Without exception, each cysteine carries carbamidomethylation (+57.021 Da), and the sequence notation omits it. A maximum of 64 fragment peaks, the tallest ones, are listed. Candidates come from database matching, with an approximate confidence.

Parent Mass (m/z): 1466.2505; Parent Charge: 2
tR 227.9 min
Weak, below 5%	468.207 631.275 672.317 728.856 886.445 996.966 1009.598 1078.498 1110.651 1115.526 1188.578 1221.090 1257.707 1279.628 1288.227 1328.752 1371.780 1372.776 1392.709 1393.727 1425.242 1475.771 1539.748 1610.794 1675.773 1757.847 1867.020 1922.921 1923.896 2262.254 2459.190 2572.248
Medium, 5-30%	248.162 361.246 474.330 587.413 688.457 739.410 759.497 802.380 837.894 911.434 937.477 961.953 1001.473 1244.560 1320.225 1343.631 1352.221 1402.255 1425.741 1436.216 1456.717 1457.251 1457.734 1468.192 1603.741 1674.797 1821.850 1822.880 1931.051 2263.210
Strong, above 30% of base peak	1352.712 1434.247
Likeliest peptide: (+42.01)-ADLRQLM(+15.99)DNEVLM(+15.99)AFTSYATIILTK [almost certain]
Calculated mass: 2930.4769 Da
Matched intensity: 77%
Backbone bonds with an ion: 18 of 24
Source protein: Microsomal glutathione S-transferase 1 (Mgst1, Q91VS7)
Precursor neutral mass: 2930.486 Da
Peak assignments: y2 (248.16), y3 (361.25), y4 (474.33), y5 (587.41), y6 (688.46), b12^2+ (728.86), b6 (739.41), y7 (759.50), b13^2+ (802.38), b14^2+ (837.89), b7 (886.45), b15^2+ (911.43), b8-CH4SO (937.48), b16^2+ (961.95), b17-NH3^2+ (996.97), b8 (1001.47), y9 (1009.60), b18-NH3^2+ (1078.50), y10 (1110.65), b9 (1115.53), b21-NH3^2+ (1221.09), b10 (1244.56), y11 (1257.71), b11-CH4SO (1279.63), y12 (1328.75), b11 (1343.63), y23^2+ (1352.22), y23^2+ M+1 (1352.71), b12-CH4SO (1392.71), precursor-CH4SO^2+ (1434.25), b12 (1456.72), precursor-H2O^2+ (1457.25), precursor-NH3^2+ (1457.73), y13 (1475.77), b13-CH4SO (1539.75), b13 (1603.74), b14-CH4SO (1610.79), b14 (1674.80), b15-CH4SO (1757.85), b15 (1821.85), y17-CH4SO (1867.02), b16 (1922.92), y17 (1931.05)

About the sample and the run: The material is from Mus musculus. Sample conditions: material: primary hepatocytes; genotype: liver-specific Cluh knockout. Proteins were subjected to digestion with trypsin. Spectra from Q Exactive, fragmentation method HCD.